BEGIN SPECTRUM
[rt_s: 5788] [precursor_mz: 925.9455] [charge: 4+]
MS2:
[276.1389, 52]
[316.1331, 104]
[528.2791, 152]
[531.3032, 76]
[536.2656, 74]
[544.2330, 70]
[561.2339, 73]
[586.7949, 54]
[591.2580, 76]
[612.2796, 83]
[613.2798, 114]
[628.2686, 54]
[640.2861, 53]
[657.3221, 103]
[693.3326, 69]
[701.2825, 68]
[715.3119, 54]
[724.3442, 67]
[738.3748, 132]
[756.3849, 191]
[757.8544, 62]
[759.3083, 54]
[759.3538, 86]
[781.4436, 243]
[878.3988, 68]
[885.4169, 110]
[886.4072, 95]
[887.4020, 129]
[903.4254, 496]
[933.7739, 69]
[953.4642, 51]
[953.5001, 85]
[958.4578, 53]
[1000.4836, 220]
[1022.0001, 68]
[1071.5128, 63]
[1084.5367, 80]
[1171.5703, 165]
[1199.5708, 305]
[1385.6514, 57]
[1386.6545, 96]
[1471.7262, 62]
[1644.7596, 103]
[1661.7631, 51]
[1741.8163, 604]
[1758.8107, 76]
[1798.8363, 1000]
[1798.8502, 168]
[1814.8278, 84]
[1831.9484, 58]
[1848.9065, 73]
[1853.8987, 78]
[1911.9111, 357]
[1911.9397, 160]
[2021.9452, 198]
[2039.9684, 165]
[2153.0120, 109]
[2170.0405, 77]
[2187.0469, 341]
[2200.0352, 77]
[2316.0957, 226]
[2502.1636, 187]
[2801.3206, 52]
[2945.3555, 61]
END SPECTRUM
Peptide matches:
  IAGTNAEVM[Oxidation]PAQWEFQIGPC[Propionamide]EGISMGDHLWVAR	high
Monoisotopic mass: 3699.7272 Da; Explained intensity: 70%; Cleavages seen: 20 of 32; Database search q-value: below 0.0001; From protein: Glutamine synthetase (GLUL, P15104); Precursor neutral mass: 3699.753 Da; Stretches of unproven order: I1-A2, G3-A6, C20-I23, G26-D27, H28-L29, W30-R33
Explained peaks: y(4) 531.3032 | y(6) 781.4436 | y(8) 953.5001 | y(9) 1084.5367 | y(10) 1171.5703 | y(14) 1644.7596 | y(15) 1741.8163 | y(16) 1798.8363 | y(17) 1911.9111 | y(18) 2039.9684 | y(19) 2187.0469 | y(20) 2316.0957 | y(21) 2502.1636 | y(25) 2945.3555 | y(31)^2 1758.8107 | b(6) 528.2791 | b(7) 657.3221 | b(8) 756.3849 | b(9) 903.4254 | b(10) 1000.4836 | b(11) 1071.5128 | b(12) 1199.5708 | b(13) 1385.6514 | b(15) 1661.7631 | y(19)-17 2170.0405 | b(8)-18 738.3748 | b(9)-18 885.4169 | int M[Oxidation]PA 316.1331 | int QWEF 591.2580 | int PAQWE 612.2796 | b(13) M+1 1386.6545

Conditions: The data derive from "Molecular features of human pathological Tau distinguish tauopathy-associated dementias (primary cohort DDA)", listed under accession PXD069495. In terms of species, the sample is from Homo sapiens. Sample conditions: material: cerebral cortex; clinical group: Alzheimer disease; extract: sarkosyl-insoluble fraction. Digestion of the proteins employed trypsin. The mass spectrometer was timsTOF Pro.